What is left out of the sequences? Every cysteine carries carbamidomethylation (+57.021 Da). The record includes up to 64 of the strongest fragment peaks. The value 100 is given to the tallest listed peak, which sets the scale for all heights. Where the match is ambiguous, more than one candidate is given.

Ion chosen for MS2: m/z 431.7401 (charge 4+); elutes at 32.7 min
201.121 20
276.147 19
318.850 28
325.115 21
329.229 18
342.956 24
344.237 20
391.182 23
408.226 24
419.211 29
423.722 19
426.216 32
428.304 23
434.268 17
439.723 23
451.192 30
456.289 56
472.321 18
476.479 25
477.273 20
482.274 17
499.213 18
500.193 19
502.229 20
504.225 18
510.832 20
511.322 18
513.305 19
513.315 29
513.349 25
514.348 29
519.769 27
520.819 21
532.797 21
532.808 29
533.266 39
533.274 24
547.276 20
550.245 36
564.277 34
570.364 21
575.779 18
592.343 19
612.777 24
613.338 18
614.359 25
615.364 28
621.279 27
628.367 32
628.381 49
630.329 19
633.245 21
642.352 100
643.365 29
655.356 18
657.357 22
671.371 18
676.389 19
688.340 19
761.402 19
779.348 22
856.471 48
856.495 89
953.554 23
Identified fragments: 513.349 y4+, 628.381 y5+ +D, 856.495 y7+ +DL, 953.554 y8+ +P, 477.273 y8++, 456.289 b4+, 513.315 b5+ +G, 642.352 b6+ +E, 532.797 y9-H2O++, 533.274 y9-NH3++, 426.216 b8-NH3++, 329.229 a3+, 614.359 a6+
Assignment: TRVVGEEPDLDLKPR (0.99)
Modifications: none
Calculated mass: 1722.9264 Da
Mass error: +2.8 ppm
Bond coverage: 7 of 14
Measured neutral mass: 1722.931 Da
Order not shown by the fragments: T1-V4, D9-L10, L12-R15

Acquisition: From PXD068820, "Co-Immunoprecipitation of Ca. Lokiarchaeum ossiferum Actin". Source species: Candidatus Lokiarchaeum ossiferum. Digestion was done with trypsin. Spectra from timsTOF HT.